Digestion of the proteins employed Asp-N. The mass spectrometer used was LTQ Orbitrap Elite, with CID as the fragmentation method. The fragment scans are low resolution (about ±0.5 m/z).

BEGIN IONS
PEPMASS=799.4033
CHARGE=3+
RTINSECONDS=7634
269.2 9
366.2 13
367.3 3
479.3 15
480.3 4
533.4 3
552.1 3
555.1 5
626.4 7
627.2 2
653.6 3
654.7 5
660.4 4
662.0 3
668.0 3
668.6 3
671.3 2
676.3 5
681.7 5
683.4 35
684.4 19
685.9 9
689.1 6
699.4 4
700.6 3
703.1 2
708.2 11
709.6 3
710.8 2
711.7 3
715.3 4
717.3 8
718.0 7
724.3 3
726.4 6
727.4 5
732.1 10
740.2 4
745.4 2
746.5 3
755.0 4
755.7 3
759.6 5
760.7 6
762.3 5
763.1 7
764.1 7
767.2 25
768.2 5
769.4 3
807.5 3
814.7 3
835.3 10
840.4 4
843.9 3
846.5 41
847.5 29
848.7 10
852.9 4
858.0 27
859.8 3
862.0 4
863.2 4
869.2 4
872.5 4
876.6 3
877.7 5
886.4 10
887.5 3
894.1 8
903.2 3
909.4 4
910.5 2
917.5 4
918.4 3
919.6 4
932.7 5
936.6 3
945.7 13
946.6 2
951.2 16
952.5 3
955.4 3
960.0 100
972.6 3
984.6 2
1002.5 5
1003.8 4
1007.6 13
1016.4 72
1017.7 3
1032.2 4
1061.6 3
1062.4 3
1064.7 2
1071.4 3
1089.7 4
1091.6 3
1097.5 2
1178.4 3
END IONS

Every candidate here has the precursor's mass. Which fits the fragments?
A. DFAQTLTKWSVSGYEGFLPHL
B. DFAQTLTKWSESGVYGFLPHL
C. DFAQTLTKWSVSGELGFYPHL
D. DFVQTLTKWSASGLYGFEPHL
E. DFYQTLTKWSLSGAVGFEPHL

Choice B (DFAQTLTKWSESGVYGFLPHL).

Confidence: 99%
Ion assignments: 269.2 (y2); 366.2 (y3); 479.3 (y4); 626.4 (y5); 683.4 (y6); 846.5 (y7); 945.7 (y8); 1002.5 (y9); 676.3 (b6); 1091.6 (b9); 886.4 (b16^2); 1016.4 (b18^2); 767.2 (b14-H2O^2); 367.3 (y3+i); 480.3 (y4+i); 627.2 (y5+i); 684.4 (y6+i); 847.5 (y7+i); 946.6 (y8+i)